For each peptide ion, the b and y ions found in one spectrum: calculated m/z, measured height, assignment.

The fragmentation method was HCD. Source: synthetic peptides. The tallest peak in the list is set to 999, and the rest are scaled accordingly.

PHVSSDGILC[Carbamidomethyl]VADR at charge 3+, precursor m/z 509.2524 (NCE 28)
175.119	109	y1
230.629	24	y4 2+
235.119	90	b2
290.146	61	y2
310.645	212	y5 2+
312.143	13	b6 2+
334.187	42	b3
340.654	40	b7 2+
361.183	400	y3
367.187	307	y6 2+
397.196	45	b8 2+
421.219	23	b4
453.738	49	b9 2+
460.251	550	y4
508.251	15	b5
533.753	20	b10 2+
583.287	8	b11 2+
620.282	999	y5
623.278	46	b6
680.300	581	b7
733.366	450	y6
793.384	680	b8
906.468	146	b9
1066.499	24	b10

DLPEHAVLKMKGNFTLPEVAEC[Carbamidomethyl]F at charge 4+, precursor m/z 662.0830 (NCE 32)
166.086	955	y1
229.118	185	b2
326.117	999	y2
326.171	363	b3
455.159	57	y3
502.282	18	b9 2+
592.273	82	b5
598.991	73	b16 3+
631.341	106	b17 3+
660.361	36	b12 2+
663.310	132	b6
674.356	167	b18 3+
707.378	168	b19 3+
731.057	26	b20 3+
762.378	171	b7
790.916	46	b14 2+
841.440	161	b15 2+
851.360	70	y7
875.462	161	b8
897.982	818	b16 2+
946.509	92	b17 2+
1003.557	54	b9
1011.030	498	b18 2+
1060.564	123	b19 2+
1096.083	93	b20 2+
1160.604	35	b21 2+

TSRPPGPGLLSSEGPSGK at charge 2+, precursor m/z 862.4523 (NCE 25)
147.113	103	y1
204.134	232	y2
345.188	999	b3
388.219	347	y4
442.241	69	b4
445.241	981	y5
574.283	100	y6
596.315	110	b6
661.315	201	y7
690.362	290	y15 2+
717.373	89	b15 2+
748.347	345	y8
760.889	73	b16 2+
768.412	315	y16 2+
789.400	183	b17 2+
811.928	77	y17 2+
861.431	268	y9
976.557	346	b10
1063.589	253	b11
1128.589	46	y12
1150.621	111	b12
1279.664	816	b13
1282.664	48	y14
1336.686	306	b14
1379.717	684	y15
1520.770	148	b16
1577.792	81	b17

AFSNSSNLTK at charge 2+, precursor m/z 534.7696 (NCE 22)
147.113	53	y1
219.113	581	b2
248.160	81	y2
306.145	103	b3
361.245	21	y3
382.201	4	y7 2+
420.188	20	b4
425.717	123	y8 2+
475.287	23	y4
499.251	164	y9 2+
507.220	31	b5
562.320	90	y5
594.252	3	b6
649.352	131	y6
708.295	5	b7
763.394	158	y7
821.379	21	b8
850.427	999	y8
922.427	11	b9
997.495	12	y9